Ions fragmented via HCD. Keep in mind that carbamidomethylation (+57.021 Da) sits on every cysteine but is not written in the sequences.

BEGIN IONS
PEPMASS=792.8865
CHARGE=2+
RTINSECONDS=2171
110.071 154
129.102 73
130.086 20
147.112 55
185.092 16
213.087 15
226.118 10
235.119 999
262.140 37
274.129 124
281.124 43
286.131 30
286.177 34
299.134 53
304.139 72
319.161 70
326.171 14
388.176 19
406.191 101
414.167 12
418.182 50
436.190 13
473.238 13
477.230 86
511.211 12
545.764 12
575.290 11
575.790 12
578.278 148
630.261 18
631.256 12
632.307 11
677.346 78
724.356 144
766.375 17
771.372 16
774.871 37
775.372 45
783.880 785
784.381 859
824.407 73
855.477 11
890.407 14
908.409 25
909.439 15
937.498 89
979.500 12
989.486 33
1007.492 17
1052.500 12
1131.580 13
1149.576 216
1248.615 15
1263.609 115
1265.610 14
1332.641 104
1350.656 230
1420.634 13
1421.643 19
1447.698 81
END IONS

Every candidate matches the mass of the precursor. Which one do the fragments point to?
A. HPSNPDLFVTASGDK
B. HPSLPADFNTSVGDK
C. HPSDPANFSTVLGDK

Answer: A, HPSNPDLFVTASGDK.

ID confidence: 99%
Fragment annotation: {"235.119": "b2", "784.381": "p-NH3++", "783.880": "p-H2O++", "1350.656": "y13", "1149.576": "y11", "110.071": "immonium H", "578.278": "y6", "724.356": "y14++", "1263.609": "y12", "1332.641": "y13-H2O", "406.191": "y4", "937.498": "y9", "477.230": "y5", "1447.698": "y14", "677.346": "y7", "824.407": "y8", "129.102": "y1-H2O", "304.139": "b3-H2O", "319.161": "y3", "147.112": "y1", "299.134": "internal PSN", "418.182": "b4-H2O", "281.124": "internal PSN-H2O", "262.140": "y2", "989.486": "b9-H2O", "908.409": "b8", "130.086": "y1-NH3", "388.176": "y4-H2O", "1421.643": "b14-NH3", "630.261": "b6-H2O", "1007.492": "b9", "185.092": "internal PS", "213.087": "internal PD", "1248.615": "b12-H2O", "326.171": "internal PDL", "890.407": "b8-H2O", "436.190": "b4", "473.238": "internal PDLF", "1131.580": "y11-H2O", "1420.634": "b14-H2O", "511.211": "internal PSNPD", "575.790": "y11++ isotope", "545.764": "b10-H2O++", "979.500": "a9", "631.256": "b6-NH3", "632.307": "y12++", "575.290": "y11++"}